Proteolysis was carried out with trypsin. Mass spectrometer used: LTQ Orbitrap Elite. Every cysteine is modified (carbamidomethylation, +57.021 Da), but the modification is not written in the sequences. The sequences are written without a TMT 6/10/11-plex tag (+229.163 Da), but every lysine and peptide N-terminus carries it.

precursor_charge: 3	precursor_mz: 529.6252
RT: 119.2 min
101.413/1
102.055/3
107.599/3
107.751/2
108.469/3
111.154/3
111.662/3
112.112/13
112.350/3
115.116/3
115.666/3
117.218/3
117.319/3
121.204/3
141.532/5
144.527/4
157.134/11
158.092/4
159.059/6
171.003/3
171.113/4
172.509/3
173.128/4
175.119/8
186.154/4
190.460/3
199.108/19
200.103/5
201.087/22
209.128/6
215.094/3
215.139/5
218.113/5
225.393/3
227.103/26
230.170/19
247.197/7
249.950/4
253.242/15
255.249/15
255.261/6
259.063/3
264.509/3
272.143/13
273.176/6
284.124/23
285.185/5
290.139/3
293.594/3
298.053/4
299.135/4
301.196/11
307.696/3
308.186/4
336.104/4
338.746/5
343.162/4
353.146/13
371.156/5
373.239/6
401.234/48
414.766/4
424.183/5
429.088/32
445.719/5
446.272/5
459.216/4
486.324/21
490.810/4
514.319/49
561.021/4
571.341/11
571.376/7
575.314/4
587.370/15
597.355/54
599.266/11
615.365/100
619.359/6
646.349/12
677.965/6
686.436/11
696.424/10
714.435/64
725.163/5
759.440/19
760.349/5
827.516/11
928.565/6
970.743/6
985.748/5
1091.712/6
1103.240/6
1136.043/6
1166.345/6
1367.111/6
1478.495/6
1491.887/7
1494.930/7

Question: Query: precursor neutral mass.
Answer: The value is 1585.854 Da, the product of (m/z − 1.00728) and 3.

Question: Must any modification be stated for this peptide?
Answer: Nope.

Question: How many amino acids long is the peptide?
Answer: 14 residues in total.

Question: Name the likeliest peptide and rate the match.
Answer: GNLTVITPEGSAQA [very strong, 99%]

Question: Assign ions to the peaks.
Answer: 102.06 (immonium E), 171.11 (internal TP-CO), 199.11 (internal TP), 200.10 (y2-H2O), 201.09 (y2-NH3), 215.14 (internal LT), 218.11 (y2), 227.10 (internal PE), 230.17 (whole tag), 284.12 (internal PEG), 371.16 (internal PEGS), 373.24 (a2), 401.23 (b2), 486.32 (a3), 514.32 (b3), 587.37 (a4), 597.36 (b4-H2O), 615.37 (b4), 686.44 (a5), 696.42 (b5-H2O), 714.44 (b5), 760.35 (y8), 827.52 (b6), 928.57 (b7)